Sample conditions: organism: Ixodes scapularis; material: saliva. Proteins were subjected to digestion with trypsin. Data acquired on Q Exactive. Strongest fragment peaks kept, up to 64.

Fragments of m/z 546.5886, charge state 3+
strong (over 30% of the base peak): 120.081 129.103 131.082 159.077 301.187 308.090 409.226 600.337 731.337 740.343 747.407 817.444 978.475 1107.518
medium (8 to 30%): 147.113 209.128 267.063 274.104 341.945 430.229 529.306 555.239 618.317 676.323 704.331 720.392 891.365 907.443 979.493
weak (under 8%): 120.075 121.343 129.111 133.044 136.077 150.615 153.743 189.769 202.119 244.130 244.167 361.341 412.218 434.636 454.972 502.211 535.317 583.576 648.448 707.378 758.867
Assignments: y1 147.113 | y2 244.167 | y3 301.187 | y4 430.229 | y5 529.306 | y6 600.337 | y7 747.407 | y8 907.443 | y9 978.475 | y10 1107.518 | y11^2 618.317 | y13^2 740.343 | b2 159.077 | b8 891.365 | b10^2 555.239 | y1-18 129.103 | y4-18 412.218 | y13-18^2 731.337 | a2 131.082 | internal DK 244.130 | imm. F 120.081 | imm. C(cam) 133.044
Best hit: SAEDKEAC(cam)FAVEGPK (high)
Molecular formula: C69H108N18O26S | Error: +2.2 ppm | Share of listed intensity explained: 64% | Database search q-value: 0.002 | Observed mass: 1636.744 Da | Specificity: one end was not made by the enzyme